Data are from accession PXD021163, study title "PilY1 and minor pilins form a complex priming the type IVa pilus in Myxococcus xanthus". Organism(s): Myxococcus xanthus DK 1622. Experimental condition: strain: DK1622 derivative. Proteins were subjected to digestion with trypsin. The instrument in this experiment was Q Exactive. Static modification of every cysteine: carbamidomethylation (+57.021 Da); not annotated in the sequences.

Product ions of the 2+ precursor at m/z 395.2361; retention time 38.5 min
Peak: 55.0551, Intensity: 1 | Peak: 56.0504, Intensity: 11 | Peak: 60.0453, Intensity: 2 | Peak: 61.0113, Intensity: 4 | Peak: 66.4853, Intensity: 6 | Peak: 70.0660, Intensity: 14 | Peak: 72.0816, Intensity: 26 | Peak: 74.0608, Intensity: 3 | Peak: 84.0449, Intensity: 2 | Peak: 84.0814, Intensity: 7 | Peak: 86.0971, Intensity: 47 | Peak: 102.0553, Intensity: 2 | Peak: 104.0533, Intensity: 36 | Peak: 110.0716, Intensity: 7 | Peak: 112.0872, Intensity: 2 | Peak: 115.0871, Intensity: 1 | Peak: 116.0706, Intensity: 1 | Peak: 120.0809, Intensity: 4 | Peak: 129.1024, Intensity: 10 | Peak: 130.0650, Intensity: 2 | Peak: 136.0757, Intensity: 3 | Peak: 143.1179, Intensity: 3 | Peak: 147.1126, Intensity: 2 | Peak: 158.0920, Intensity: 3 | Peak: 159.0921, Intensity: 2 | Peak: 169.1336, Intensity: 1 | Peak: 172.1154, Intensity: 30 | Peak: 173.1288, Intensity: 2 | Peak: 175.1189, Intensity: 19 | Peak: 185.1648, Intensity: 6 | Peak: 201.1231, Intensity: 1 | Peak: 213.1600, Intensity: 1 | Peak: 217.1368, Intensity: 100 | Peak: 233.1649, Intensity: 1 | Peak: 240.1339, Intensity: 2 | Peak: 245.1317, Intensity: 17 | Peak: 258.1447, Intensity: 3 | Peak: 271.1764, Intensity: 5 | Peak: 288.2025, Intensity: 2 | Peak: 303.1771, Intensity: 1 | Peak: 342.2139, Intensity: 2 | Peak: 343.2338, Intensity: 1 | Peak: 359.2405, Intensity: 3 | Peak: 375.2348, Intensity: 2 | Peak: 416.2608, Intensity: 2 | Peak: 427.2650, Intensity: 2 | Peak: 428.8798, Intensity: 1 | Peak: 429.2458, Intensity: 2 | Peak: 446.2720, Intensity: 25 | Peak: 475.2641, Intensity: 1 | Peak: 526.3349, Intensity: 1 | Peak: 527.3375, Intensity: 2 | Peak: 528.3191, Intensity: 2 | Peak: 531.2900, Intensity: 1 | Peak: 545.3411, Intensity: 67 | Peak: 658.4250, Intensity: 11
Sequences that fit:
- MIVSALR (prob. 0.99)
Mods: none | Molecular formula: C34H64N10O9S | Theoretical neutral mass: 788.4578 Da | Explained intensity: 74% | Bonds covered: 6 of 6 | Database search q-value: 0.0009 | From protein: Methylenetetrahydrofolate reductase (metF, Q1D7X5) | Location: 281-287
Identified fragments: immonium S = 60.0453; immonium V = 72.0816; immonium L/I = 86.0971; immonium M = 104.0533; immonium R-NH3 = 112.0872; y1-NH3 = 158.0920; y1 = 175.1189; internal IV-CO = 185.1648; internal IV = 213.1600; a2 = 217.1368; internal VSA-H2O = 240.1339; b2 = 245.1317; internal VSA = 258.1447; y2-NH3 = 271.1764; y2 = 288.2025; y3-NH3 = 342.2139; y3 = 359.2405; y4-NH3 = 429.2458; y4 = 446.2720; y5-NH3 = 528.3191; y5 = 545.3411; y6 = 658.4250